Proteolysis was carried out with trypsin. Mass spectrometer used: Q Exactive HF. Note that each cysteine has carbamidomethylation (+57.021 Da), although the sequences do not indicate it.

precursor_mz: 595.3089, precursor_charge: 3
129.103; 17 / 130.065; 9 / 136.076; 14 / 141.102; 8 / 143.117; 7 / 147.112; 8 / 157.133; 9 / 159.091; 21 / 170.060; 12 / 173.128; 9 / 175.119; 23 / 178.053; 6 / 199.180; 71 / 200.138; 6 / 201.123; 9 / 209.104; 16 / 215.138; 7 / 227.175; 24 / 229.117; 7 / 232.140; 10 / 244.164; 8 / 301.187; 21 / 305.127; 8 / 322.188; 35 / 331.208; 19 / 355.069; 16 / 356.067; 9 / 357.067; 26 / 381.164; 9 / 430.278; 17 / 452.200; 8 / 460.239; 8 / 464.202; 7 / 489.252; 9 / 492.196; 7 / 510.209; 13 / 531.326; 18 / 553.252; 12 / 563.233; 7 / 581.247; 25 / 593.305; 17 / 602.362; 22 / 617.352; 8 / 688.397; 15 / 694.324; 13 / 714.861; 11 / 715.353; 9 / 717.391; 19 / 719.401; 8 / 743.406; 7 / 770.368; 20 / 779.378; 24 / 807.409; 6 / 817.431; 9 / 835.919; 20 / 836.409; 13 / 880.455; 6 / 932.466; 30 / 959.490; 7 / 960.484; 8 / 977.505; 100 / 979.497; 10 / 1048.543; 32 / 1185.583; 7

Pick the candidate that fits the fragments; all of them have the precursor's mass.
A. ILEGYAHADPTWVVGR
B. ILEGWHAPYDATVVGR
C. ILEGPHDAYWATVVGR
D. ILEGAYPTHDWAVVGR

The answer is B. Matched b and y ion counts: 9 for A, 17 for B, 10 for C and 8 for D.

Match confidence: high, 99%
Marked peaks:
m/z 977.505: y9
m/z 199.180: a2
m/z 1048.543: y10
m/z 779.378: y14(2+)
m/z 227.175: b2
m/z 175.119: y1
m/z 602.362: y6
m/z 159.091: Imm-W
m/z 770.368: y14-18(2+)
m/z 835.919: y15(2+)
m/z 331.208: y3
m/z 717.391: y7
m/z 531.326: y5
m/z 593.305: y11(2+)
m/z 430.278: y4
m/z 209.104: internal-HA
m/z 136.076: Imm-Y
m/z 510.209: internal-EGWH
m/z 714.861: y13(2+)
m/z 232.140: y2
m/z 201.123: internal-TV
m/z 381.164: internal-GWH
m/z 489.252: y9(2+)
m/z 173.128: internal-TV-28
m/z 960.484: y9-17
m/z 959.490: y9-18
m/z 807.409: b7
m/z 880.455: y8